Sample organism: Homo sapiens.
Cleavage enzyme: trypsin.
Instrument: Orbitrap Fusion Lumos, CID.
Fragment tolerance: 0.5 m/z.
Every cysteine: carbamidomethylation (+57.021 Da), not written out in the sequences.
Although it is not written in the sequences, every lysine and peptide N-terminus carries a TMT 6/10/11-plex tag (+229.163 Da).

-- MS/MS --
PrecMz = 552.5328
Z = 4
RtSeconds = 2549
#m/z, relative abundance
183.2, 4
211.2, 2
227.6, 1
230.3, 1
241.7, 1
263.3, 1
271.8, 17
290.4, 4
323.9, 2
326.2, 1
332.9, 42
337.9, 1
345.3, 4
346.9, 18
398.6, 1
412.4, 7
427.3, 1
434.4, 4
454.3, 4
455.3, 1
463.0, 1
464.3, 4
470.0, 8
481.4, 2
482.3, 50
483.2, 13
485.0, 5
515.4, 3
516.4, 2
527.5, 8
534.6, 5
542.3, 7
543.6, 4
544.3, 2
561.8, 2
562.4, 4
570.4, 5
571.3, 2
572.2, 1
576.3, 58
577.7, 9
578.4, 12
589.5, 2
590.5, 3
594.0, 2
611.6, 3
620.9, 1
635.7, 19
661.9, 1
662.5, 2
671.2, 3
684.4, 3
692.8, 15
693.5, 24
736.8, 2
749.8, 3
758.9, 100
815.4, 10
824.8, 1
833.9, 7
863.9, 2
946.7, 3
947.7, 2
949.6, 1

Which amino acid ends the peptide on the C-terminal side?
R (arginine).

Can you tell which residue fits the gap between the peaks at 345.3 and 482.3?
The separation is 137.0, consistent with histidine (H) at residue mass 137.1.

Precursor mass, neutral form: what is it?
Multiplying (m/z − 1.00728) by 4 gives a neutral mass of 2206.102 Da.

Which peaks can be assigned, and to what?
542.3 = y4; 271.8 = y4++; 434.4 = y7++; 485.0 = y8++; 534.6 = y9++; 577.7 = y10++; 635.7 = y11++; 692.8 = y12++; 815.4 = y14++; 576.3 = y15+++; 345.3 = b1; 482.3 = b2; 290.4 = b3++; 346.9 = b4++; 412.4 = b5++; 470.0 = b6++; 527.5 = b7++; 464.3 = b2-H2O; 454.3 = a2; 483.2 = b2 iso1

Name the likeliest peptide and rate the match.
DHPLMDDSVTPIDNRPR 0.99

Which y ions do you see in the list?
y4, y7, y8, y9, y10, y11, y12, y14 and y15.

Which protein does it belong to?
Semaphorin-4D (SEMA4D, Q92854), residues 396 to 412.

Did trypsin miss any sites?
Zero.